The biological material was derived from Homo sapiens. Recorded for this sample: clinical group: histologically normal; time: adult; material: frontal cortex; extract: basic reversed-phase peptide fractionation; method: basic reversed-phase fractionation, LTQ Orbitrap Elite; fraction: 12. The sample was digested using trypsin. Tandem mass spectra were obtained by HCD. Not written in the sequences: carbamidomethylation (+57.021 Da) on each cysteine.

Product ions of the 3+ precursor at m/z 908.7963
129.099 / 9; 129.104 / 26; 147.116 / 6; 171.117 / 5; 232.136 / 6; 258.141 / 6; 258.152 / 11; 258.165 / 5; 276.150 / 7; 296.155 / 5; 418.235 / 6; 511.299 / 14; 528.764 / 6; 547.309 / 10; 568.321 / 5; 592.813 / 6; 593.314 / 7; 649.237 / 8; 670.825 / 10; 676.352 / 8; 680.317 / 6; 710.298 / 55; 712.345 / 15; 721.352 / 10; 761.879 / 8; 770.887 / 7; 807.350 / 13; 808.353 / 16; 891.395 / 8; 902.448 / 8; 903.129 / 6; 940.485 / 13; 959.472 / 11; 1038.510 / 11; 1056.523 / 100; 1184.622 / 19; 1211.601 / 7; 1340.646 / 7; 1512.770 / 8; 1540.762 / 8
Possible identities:
  RTPGVGKEDAAEETVKPGPEEGTLEK 99%
Mods: none
Molecular formula: C115H190N32O44
Precursor mass error: +2.1 ppm
Bonds covered: 13 of 25
Precursor neutral mass: 2723.367 Da
Order not shown by the fragments: R1-V5, K7-D9, A10-E12, P19-E20, G22-E25
Ion assignments: y10 = 1056.523; y1-H2O = 129.104; y11 = 1184.622; b14-H2O++ = 712.345; b5 = 511.299; b9 = 940.485; y9 = 959.472; y10-H2O = 1038.510; b14++ = 721.352; y5 = 547.309; b13++ = 670.825; b15 = 1540.762; y8 = 902.448; b15-H2O++ = 761.879; y6 = 676.352; a15 = 1512.770; b12 = 1211.601; b15++ = 770.887; b13 = 1340.646; y11++ 13C = 593.314; y10++ = 528.764; y11++ = 592.813; prec-NH3+++ = 903.129; y1 = 147.116; b6 = 568.321